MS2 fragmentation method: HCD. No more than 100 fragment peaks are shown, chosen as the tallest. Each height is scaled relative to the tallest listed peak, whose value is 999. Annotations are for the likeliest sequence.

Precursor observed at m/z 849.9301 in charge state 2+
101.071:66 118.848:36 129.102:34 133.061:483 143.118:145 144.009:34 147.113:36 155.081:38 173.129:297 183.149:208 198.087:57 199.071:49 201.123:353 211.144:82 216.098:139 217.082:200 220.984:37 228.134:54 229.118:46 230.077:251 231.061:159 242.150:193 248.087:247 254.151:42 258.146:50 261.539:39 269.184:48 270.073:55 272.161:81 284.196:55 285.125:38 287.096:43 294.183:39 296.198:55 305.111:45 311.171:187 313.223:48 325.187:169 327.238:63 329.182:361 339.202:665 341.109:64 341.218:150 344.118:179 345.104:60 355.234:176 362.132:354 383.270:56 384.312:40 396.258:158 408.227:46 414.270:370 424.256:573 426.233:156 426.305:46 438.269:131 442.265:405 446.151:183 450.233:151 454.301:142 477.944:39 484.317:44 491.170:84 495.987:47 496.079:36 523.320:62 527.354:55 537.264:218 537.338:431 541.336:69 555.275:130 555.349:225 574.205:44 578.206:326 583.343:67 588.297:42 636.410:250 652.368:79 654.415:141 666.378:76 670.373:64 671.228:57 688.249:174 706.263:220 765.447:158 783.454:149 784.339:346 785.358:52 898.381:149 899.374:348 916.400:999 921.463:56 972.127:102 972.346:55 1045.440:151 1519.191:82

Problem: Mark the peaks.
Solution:
- y9, 916.40
- internal PIQ, 339.20
- b5-H2O, 424.26
- y1, 133.06
- b6-H2O, 537.34
- b5, 442.27
- a5, 414.27
- b4, 329.18
- y4, 362.13
- b2, 201.12
- y9-NH3, 899.37
- y6, 578.21
- a2, 173.13
- y2-H2O, 230.08
- b7-H2O, 636.41
- y2, 248.09
- b6, 555.35
- y7, 706.26
- internal PI-CO, 183.15
- internal SE, 217.08
- internal IQ, 242.15
- b4-H2O, 311.17
- y4-H2O, 344.12
- internal AGII, 355.23
- y7-H2O, 688.25
- y2-NH3, 231.06
- b8-H2O, 765.45
- internal PIQS, 426.23
- y10, 1045.44
- internal VAGI, 341.22
- b8, 783.45
- y9-H2O, 898.38
- b7, 654.42
- internal QS, 216.10
- internal PIQSE, 555.28
- y5, 491.17
- internal PI, 211.14
- b3, 272.16
- imm(Q), 101.07
- y4-NH3, 345.10
- internal QS-H2O, 198.09
- internal GII, 284.20
- a6, 527.35
- internal VAG, 228.13
- internal SE-H2O, 199.07
- internal VE, 229.12
- y3, 305.11
- y3-H2O, 287.10
- b3-H2O, 254.15

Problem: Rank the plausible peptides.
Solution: TVAGIIVEPIQSEGGDN
Posterior probability: 99%

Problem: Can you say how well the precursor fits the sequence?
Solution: With a calculated m/z of 849.9309, the error comes to -0.9 ppm.

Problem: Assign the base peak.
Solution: m/z 916.400 is y9: the last 9 residues (PIQSEGGDN), charge 1+.

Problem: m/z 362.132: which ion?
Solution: That peak, m/z 362.132, is y4: the last 4 residues (GGDN), charge 1+.

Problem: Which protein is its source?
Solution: 4-aminobutyrate aminotransferase, mitochondrial (ABAT, P80404), residues 286 to 302.